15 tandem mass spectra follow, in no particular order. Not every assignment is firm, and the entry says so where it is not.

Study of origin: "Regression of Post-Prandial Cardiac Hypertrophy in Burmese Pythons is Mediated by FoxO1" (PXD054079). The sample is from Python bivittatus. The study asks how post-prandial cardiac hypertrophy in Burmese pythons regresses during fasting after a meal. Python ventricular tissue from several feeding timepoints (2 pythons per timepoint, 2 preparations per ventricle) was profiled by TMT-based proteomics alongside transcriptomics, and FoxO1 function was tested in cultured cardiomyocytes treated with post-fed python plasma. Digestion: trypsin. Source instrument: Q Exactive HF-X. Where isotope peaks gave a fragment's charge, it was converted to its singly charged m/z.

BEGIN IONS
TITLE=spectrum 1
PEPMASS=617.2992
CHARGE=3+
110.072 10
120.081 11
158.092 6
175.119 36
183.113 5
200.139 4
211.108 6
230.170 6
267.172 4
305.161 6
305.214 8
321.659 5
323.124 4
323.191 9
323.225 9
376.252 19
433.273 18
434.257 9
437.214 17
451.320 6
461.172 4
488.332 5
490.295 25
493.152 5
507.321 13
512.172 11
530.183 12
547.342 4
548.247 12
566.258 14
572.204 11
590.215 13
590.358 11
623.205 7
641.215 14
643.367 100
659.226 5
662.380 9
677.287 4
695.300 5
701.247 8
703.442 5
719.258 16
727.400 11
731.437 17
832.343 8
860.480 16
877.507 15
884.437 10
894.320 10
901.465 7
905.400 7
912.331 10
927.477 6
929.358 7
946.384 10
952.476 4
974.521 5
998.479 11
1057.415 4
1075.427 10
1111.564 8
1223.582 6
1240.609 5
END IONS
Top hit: [TMTpro]-AGTQIENIEEDFR and an aluminium ion in place of three protons (+23.958 Da), position not fixed by the fragments (90%)
Fragment assignments:
120.081: Imm-F
158.092: y1-NH3
175.119: y1
305.161: y2-NH3
305.214: intact tag
376.252: b1
433.273: b2
437.214: y3
548.247: y4-H2O
566.258: y4
662.380: b4
701.247: y5-H2O
719.258: y5
832.343: y6
929.358: y7-NH3
946.384: y7
1057.415: y8-H2O
1075.427: y8

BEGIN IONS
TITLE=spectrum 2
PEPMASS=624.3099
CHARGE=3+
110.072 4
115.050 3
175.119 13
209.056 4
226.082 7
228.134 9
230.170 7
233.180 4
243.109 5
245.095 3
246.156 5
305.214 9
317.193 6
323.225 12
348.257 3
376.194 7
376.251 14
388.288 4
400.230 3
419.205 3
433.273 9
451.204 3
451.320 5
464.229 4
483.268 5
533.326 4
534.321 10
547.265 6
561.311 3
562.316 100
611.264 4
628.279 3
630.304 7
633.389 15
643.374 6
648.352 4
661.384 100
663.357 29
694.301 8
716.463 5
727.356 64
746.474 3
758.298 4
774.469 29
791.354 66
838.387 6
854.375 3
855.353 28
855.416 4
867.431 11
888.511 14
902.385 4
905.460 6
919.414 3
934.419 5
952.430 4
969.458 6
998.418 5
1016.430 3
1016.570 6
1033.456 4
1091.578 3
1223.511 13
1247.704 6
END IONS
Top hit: [TMTpro]-AGEVLNQPM[Dioxidation]MM[Oxidation]AAR (45%); [TMTpro]-AGEVLNQPMM[Dioxidation]M[Oxidation]AAR (40%); something else (15%)
The doubt is over which residue is modified.
Fragment assignments for the leading candidate:
175.119: y1
228.134: internal-LN
243.109: internal-NQ
246.156: y2
305.214: intact tag
317.193: y3
348.257: a1
376.251: b1
400.230: y4-CH4SO
433.273: b2
464.229: y4
534.321: a3
562.316: b3
633.389: a4
643.374: b4-H2O
661.384: b4
694.301: y6-CH4SO
746.474: a5
758.298: y6
774.469: b5
791.354: y7-CH4SO
855.353: y7
888.511: b6
919.414: y8-CH4SO
1016.570: b7
1033.456: y9-CH4SO

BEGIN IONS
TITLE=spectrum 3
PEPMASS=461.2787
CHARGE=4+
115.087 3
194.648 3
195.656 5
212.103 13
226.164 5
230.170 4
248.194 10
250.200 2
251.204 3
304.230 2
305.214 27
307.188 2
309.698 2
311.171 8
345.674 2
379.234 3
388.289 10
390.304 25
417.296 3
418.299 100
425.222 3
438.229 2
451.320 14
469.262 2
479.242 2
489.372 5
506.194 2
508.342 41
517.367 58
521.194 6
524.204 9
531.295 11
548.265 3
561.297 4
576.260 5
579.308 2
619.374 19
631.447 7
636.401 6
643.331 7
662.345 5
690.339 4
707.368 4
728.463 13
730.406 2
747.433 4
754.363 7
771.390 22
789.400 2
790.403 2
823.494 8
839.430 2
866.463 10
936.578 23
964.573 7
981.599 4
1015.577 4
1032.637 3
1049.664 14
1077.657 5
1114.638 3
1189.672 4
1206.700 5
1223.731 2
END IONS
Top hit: [TMTpro]-IVPNVLLEQGK[TMTpro] with an aluminium ion in place of three protons (+23.958 Da) (unlocalised) (90%)
Fragment assignments:
212.103: internal-PN
226.164: y1(2+)
305.214: intact tag
311.171: internal-VPN
390.304: a1
418.299: b1
451.320: y1
479.242: internal-VLLE[Cation:Al]
489.372: a2
508.342: y2
517.367: b2
619.374: y3-NH3
636.401: y3
690.339: internal-PNVLLE[Cation:Al]
728.463: b4
771.390: y4-H2O
789.400: y4
1015.577: y6
1114.638: y7
1189.672: b8-NH3
1206.700: b8

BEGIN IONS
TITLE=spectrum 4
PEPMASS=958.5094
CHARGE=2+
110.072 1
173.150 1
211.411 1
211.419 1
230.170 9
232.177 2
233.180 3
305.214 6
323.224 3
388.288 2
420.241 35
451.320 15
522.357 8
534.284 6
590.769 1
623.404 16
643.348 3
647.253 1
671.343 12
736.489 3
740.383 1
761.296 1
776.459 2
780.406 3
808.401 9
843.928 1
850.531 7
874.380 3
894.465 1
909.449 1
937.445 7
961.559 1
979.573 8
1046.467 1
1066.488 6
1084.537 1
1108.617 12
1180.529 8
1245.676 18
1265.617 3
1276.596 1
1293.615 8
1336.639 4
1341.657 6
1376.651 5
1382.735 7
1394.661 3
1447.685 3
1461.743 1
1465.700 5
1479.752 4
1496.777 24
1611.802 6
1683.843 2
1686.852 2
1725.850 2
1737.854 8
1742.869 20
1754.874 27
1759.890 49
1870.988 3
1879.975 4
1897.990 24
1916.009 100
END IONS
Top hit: [TMTpro]-N[Deamidated]NHHEENITAK[TMTpro] (99%)
Explained intensity: 65%
Bonds covered: 10 of 10
Fragment assignments:
110.072: Imm-H
305.214: intact tag
420.241: b1
451.320: y1
522.357: y2
534.284: b2
590.769: b7(2+)
623.404: y3
643.348: a3
671.343: b3
736.489: y4
740.383: y10-NH3(2+)
780.406: a4
808.401: b4
850.531: y5
909.449: a5
937.445: b5
961.559: y6-H2O
979.573: y6
1066.488: b6
1108.617: y7
1180.529: b7
1245.676: y8
1265.617: a8
1276.596: b8-NH3
1293.615: b8
1376.651: b9-H2O
1382.735: y9
1394.661: b9
1447.685: b10-H2O
1465.700: b10
1479.752: y10-NH3
1496.777: y10
1916.009: p

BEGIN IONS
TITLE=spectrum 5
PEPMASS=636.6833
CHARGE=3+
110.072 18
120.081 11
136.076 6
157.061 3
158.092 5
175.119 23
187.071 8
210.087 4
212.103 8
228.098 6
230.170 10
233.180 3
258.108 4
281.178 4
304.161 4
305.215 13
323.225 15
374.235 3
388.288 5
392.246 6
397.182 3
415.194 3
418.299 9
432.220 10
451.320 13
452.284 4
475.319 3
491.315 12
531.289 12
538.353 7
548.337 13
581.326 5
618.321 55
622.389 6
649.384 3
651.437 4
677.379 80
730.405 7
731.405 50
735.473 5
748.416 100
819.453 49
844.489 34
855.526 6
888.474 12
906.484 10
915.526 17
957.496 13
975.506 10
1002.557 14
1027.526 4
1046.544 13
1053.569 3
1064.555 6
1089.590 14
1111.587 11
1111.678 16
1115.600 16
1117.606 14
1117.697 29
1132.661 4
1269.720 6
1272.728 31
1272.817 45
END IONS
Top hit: [TMTpro]-SVGEAASSALLSVQER (99%)
Explained intensity: 63%
Bonds covered: 15 of 15
Fragment assignments:
158.092: y1-NH3
175.119: y1
187.071: internal-GE
258.108: internal-QE
304.161: y2
305.215: intact tag
392.246: b1
415.194: y3-NH3
432.220: y3
491.315: b2
531.289: y4
548.337: b3
618.321: y5
649.384: a4
677.379: b4
730.405: b5-H2O
731.405: y6
748.416: b5
819.453: b6
844.489: y7
888.474: b7-H2O
906.484: b7
915.526: y8
975.506: b8-H2O
1002.557: y9
1046.544: b9-H2O
1064.555: b9
1089.590: y10

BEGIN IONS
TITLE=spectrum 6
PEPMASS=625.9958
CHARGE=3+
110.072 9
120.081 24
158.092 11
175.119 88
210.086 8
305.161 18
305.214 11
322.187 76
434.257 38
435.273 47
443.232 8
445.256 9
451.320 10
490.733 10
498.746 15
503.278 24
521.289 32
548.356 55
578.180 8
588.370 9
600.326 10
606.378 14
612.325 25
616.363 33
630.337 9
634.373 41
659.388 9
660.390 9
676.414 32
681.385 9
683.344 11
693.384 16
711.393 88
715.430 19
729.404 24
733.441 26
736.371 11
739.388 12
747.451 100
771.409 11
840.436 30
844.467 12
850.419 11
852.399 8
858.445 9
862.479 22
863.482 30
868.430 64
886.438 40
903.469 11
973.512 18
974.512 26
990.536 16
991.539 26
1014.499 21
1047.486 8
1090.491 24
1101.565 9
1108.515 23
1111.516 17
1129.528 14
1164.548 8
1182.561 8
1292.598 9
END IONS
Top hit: [TMTpro]-ESLVEQDAQLLFR, carrying an aluminium ion in place of three protons (+23.958 Da) at an undetermined site (90%)
Fragment assignments:
120.081: Imm-F
158.092: y1-NH3
175.119: y1
305.161: y2-NH3
305.214: intact tag
322.187: y2
434.257: b1
435.273: y3
503.278: b2-H2O
521.289: b2
548.356: y4
606.378: a3
616.363: b3-H2O
634.373: b3
659.388: y5-NH3
676.414: y5
715.430: b4-H2O
733.441: b4
747.451: y6
844.467: y7-H2O
858.445: a5
862.479: y7
868.430: b5-H2O
886.438: b5
973.512: y8-NH3
990.536: y8
1014.499: b6
1111.516: b7-H2O
1129.528: b7
1182.561: b8-H2O

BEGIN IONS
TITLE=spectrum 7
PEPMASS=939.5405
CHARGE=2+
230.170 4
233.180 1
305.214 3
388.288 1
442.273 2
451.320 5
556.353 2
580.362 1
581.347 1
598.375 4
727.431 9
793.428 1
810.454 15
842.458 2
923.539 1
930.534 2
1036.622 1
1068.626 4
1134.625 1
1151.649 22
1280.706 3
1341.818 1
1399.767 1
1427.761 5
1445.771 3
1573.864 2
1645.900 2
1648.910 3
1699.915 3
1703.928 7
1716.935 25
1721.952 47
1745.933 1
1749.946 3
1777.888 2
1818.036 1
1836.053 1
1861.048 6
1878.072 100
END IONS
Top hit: not identified

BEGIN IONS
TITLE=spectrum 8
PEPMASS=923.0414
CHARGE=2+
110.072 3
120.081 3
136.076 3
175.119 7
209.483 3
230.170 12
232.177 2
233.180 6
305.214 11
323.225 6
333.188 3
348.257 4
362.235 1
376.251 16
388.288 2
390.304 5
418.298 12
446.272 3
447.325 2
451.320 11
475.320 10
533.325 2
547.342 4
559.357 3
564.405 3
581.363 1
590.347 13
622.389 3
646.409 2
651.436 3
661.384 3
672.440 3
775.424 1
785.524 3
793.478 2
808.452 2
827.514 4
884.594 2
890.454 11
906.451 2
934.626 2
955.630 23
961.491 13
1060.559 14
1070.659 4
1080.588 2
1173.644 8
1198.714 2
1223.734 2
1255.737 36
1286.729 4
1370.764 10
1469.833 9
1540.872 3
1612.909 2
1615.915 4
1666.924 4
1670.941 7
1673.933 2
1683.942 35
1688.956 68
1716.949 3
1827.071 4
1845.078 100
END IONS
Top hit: [TMTpro]-AVN[Deamidated]GQDAVIIILGTR (99%)
Explained intensity: 57%
Bonds covered: 13 of 14
Fragment assignments:
175.119: y1
305.214: intact tag
333.188: y3
348.257: a1
376.251: b1
446.272: y4
447.325: a2
475.320: b2
559.357: y5
590.347: b3
672.440: y6
775.424: b5
785.524: y7
884.594: y8
890.454: b6
955.630: y9
961.491: b7
1060.559: b8
1070.659: y10
1173.644: b9
1198.714: y11
1255.737: y12
1286.729: b10
1370.764: y13
1469.833: y14
1845.078: p

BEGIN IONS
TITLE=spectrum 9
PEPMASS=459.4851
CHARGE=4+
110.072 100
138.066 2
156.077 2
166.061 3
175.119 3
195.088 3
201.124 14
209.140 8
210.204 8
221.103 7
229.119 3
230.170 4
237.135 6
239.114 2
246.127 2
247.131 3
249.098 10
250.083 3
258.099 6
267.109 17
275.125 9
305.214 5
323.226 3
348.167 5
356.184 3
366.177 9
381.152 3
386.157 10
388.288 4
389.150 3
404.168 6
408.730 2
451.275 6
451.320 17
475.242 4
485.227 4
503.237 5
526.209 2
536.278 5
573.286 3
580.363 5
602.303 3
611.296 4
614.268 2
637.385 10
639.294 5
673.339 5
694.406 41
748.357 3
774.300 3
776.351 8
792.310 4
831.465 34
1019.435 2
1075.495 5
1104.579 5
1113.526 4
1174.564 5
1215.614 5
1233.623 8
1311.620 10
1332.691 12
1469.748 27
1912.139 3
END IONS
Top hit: VEHHVEC[Carbamidomethyl]IHGGEK[TMTpro] (99%)
Explained intensity: 76%
Bonds covered: 10 of 12
Fragment assignments:
110.072: Imm-H
195.088: internal-HG
201.124: a2
209.140: internal-HV-CO
229.119: b2
237.135: internal-HV
239.114: internal-EH-CO
247.131: internal-HH-CO
249.098: internal-EH-H2O
267.109: internal-EH
275.125: internal-HH
305.214: intact tag
348.167: b3-H2O
366.177: b3
381.152: internal-HGGE
386.157: internal-EHH-H2O
389.150: internal-VEC[Carbamidomethyl]
404.168: internal-EHH
451.320: y1
475.242: a4
485.227: b4-H2O
503.237: b4
526.209: internal-HVEC[Carbamidomethyl]
536.278: y11(3+)
580.363: y2
602.303: b5
637.385: y3
694.406: y4
831.465: y5
1104.579: y7
1215.614: y8-H2O
1233.623: y8
1332.691: y9
1469.748: y10

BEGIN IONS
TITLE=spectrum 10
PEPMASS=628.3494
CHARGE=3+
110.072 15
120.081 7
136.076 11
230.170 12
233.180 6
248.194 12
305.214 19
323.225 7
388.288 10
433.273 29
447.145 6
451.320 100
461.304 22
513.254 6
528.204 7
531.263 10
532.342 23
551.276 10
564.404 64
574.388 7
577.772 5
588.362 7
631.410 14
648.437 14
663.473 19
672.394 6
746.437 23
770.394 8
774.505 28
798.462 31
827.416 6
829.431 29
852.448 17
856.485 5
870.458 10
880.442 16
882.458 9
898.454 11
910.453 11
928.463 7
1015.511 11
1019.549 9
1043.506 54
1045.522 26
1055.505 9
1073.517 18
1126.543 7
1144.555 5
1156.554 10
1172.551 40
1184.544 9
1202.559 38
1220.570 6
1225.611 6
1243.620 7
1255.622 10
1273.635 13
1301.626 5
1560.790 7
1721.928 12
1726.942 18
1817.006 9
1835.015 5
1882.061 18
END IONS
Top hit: [TMTpro]-QVVDSAYEVIK[TMTpro] with an aluminium ion in place of three protons (+23.958 Da) (unlocalised) (90%)
Fragment assignments:
136.076: Imm-Y
305.214: intact tag
433.273: b1
451.320: y1
532.342: b2
564.404: y2
631.410: b3
663.473: y3
770.394: b4
774.505: y4-H2O
910.453: b6-H2O
928.463: b6
1073.517: b7-H2O
1202.559: b8-H2O
1220.570: b8
1301.626: b9-H2O

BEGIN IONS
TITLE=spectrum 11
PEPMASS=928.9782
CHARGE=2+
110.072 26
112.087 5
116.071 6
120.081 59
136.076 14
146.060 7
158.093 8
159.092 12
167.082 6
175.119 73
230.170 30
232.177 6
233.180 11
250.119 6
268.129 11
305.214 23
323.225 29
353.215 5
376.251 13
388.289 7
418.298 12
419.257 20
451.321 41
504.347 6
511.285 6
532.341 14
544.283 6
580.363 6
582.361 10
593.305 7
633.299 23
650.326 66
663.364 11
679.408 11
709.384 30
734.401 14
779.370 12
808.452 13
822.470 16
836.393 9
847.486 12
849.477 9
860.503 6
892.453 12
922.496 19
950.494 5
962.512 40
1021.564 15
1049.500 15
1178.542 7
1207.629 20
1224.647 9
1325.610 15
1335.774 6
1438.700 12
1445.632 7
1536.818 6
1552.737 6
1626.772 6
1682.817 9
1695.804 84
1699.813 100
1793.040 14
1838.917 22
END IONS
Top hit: [TMTpro]-NLFENVADW[Trp->Kynurenin]VADR (85%); something else (15%)
Explained intensity: 39%
Bonds covered: 8 of 12
Fragment assignments:
112.087: Imm-R-NH3
120.081: Imm-F
158.093: y1-NH3
159.092: Imm-W
175.119: y1
305.214: intact tag
419.257: b1
504.347: a2
532.341: b2
633.299: y5-NH3
650.326: y5
679.408: b3
808.452: b4
836.393: y7
922.496: b5
1021.564: b6
1049.500: y9
1178.542: y10
1207.629: b8
1325.610: y11
1438.700: y12

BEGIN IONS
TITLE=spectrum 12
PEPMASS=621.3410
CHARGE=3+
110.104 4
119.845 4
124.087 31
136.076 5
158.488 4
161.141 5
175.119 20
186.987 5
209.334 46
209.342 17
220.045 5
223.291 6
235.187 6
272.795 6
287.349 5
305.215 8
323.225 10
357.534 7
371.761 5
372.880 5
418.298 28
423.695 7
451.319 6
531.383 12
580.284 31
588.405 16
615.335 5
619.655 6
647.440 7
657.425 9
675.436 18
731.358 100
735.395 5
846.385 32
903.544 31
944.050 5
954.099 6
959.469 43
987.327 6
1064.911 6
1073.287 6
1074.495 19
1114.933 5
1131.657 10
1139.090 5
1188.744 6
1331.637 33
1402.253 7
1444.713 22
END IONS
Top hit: none found

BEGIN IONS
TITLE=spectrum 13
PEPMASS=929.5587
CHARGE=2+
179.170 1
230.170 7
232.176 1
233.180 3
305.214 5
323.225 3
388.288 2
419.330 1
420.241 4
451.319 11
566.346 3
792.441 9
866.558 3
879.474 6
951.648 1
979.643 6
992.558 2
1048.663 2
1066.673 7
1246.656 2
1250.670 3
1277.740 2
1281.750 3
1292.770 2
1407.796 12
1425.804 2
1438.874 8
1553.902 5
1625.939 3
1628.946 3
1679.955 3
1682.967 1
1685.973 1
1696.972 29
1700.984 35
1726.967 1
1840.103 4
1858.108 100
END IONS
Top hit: no confident match

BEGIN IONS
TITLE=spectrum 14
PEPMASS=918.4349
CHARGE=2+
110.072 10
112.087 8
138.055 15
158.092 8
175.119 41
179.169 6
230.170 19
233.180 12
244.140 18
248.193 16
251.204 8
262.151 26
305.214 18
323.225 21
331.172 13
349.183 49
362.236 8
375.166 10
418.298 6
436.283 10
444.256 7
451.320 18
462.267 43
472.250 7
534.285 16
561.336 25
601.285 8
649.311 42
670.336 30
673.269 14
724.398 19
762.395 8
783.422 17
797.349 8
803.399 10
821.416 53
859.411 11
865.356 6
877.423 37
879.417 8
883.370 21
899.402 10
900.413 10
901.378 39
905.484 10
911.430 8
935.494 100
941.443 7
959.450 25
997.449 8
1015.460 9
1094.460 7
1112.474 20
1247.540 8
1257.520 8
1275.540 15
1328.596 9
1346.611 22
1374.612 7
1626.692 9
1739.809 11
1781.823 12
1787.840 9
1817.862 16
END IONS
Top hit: [TMTpro]-GGDDLDPNYVLSSR + an aluminium ion in place of three protons (+23.958 Da) (site open) (90%)
Fragment assignments:
112.087: Imm-R-NH3
158.092: y1-NH3
175.119: y1
244.140: y2-H2O
262.151: y2
305.214: intact tag
331.172: y3-H2O
349.183: y3
362.236: b1
375.166: internal-PNY
444.256: y4-H2O
462.267: y4
534.285: b3
561.336: y5
649.311: b4
724.398: y6
762.395: b5
821.416: y7-NH3
883.370: b6-H2O
901.378: b6
935.494: y8
1094.460: b8-H2O
1112.474: b8
1247.540: a9
1257.520: b9-H2O
1275.540: b9
1346.611: a10
1374.612: b10

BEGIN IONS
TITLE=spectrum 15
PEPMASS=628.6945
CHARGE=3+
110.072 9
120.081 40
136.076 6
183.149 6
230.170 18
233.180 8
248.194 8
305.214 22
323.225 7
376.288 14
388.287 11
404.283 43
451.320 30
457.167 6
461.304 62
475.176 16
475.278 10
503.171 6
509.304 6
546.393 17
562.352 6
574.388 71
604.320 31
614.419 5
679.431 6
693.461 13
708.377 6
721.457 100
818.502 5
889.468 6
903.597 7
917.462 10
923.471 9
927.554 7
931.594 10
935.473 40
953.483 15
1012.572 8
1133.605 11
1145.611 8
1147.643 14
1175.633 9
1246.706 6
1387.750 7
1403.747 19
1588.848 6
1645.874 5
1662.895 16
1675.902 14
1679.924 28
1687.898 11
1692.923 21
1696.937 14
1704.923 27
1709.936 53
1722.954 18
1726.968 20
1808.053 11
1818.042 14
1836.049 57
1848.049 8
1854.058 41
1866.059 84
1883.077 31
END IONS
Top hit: [TMTpro]-VGIFPISYVEK[TMTpro] with an aluminium ion in place of three protons (+23.958 Da) (unlocalised) (90%)
Fragment assignments:
120.081: Imm-F
136.076: Imm-Y
305.214: intact tag
376.288: a1
404.283: b1
451.320: y1
461.304: b2
503.171: internal-SYVE[Cation:Al]
546.393: a3
574.388: b3
604.320: y2
693.461: a4
721.457: b4
818.502: b5
903.597: a6
931.594: b6
935.473: y5-H2O
953.483: y5
1145.611: y7-H2O